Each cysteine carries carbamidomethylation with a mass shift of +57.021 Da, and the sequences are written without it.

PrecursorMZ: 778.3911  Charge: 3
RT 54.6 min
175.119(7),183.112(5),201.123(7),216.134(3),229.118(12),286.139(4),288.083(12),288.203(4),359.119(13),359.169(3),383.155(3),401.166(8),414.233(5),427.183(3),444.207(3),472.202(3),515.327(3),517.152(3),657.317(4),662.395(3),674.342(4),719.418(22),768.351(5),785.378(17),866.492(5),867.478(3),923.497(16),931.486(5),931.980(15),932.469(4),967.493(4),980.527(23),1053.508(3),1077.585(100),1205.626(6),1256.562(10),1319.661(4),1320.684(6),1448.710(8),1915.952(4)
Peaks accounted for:
* 175.119 = y1
* 201.123 = a2
* 216.134 = internal SK
* 229.118 = b2
* 286.139 = b3
* 288.083 = internal DGD
* 288.203 = y2
* 359.119 = internal DGDA
* 359.169 = internal PGGF
* 383.155 = b4-H2O
* 401.166 = b4
* 414.233 = internal PTSK
* 444.207 = a5
* 472.202 = b5
* 515.327 = y4
* 657.317 = internal PTSKEN
* 662.395 = y5
* 719.418 = y6
* 866.492 = y7
* 923.497 = y8
* 931.486 = y17^2+
* 980.527 = y9
* 1077.585 = y10
* 1205.626 = y11
* 1256.562 = b12
* 1319.661 = y12
* 1448.710 = y13
* 1915.952 = y18-NH3
Match: LDGDAPTSKENQPGGFGFQVLR
Reliability: 0.99
Modified residues: none
Theoretical neutral mass: 2332.1448 Da
Mass error: +2.9 ppm
Matched intensity: 80%
Cleavages seen: 16 of 21
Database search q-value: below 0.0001
Protein match: PDZ GRASP-type domain-containing protein (SMACR_00391, A0A8S8ZN82)
Protein's organism: Sordaria macrospora

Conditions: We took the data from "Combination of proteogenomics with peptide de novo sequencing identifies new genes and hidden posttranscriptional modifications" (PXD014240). Species: Sordaria macrospora. Conditions of this sample: strain: R19027 (wild type); genotype: wild type; genome: PRJNA391581; material: mycelium; time: 7 days; medium: BMM liquid medium; method: trypsin digestion, pH 8. Protease: trypsin.